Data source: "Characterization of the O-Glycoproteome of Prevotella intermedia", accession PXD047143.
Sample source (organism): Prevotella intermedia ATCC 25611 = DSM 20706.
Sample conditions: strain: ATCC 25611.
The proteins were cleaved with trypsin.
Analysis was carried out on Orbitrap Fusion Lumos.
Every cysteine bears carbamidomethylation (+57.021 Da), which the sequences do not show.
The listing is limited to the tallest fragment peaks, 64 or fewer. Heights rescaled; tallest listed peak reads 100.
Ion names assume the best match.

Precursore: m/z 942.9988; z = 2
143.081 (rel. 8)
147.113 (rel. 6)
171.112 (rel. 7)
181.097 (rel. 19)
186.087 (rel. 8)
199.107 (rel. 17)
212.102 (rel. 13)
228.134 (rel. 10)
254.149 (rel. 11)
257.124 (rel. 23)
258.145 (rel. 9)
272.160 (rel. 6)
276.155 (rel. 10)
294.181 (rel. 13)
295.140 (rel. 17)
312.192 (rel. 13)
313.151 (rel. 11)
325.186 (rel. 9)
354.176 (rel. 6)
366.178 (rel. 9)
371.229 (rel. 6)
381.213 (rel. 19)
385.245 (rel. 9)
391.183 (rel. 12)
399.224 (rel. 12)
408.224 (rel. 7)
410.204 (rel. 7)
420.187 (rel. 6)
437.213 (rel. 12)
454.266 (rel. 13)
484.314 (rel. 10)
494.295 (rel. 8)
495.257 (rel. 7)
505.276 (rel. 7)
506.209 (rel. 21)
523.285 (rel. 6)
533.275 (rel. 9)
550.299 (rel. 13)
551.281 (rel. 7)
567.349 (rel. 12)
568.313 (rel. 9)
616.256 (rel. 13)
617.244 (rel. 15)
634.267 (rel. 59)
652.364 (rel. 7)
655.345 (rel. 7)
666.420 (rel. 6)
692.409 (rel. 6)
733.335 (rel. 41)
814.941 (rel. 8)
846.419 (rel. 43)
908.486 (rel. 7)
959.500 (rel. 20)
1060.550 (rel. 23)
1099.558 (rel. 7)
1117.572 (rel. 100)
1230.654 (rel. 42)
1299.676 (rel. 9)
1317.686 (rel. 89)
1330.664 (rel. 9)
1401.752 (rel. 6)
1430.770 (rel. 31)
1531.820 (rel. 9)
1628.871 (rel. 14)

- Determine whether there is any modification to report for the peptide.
  No modification to report.

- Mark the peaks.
  - 147.11: y1 +K
- 276.16: y2 +E
- 391.18: y3 +D
- 506.21: y4 +D
- 634.27: y5 +Q
- 733.34: y6 +V
- 846.42: y7 +L
- 959.50: y8 +I
- 1060.55: y9 +T
- 1117.57: y10 +G
- 1230.65: y11 +L
- 1317.69: y12 +S
- 1430.77: y13 +L
- 1531.82: y14 +T
- 1628.87: y15 +P
- 814.94: y15++
- 143.08: b2 +AA
- 257.12: b3 +N
- 354.18: b4 +P
- 568.31: b6 +TL
- 655.35: b7 +S
- 258.15: y2-H2O
- 616.26: y5-H2O
- 617.24: y5-NH3
- 1099.56: y10-H2O
- 1299.68: y12-H2O
- 437.21: b5-H2O
- 550.30: b6-H2O
- 551.28: b6-NH3
- 908.49: b10-H2O
- 171.11: int LG
- 181.10: int PT-H2O
- 186.09: int AN
- 199.11: int PT
- 212.10: int NP
- 228.13: int VQ
- 254.15: int LGT-H2O
- 272.16: int LGT
- 294.18: int PTL-H2O
- 295.14: int NPT-H2O
- 312.19: int PTL
- 313.15: int NPT
- 371.23: int LSLG
- 385.25: int LGTI
- 399.22: int PTLS

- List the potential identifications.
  {"AANPTLSLGTILVQDDEK": "99%"}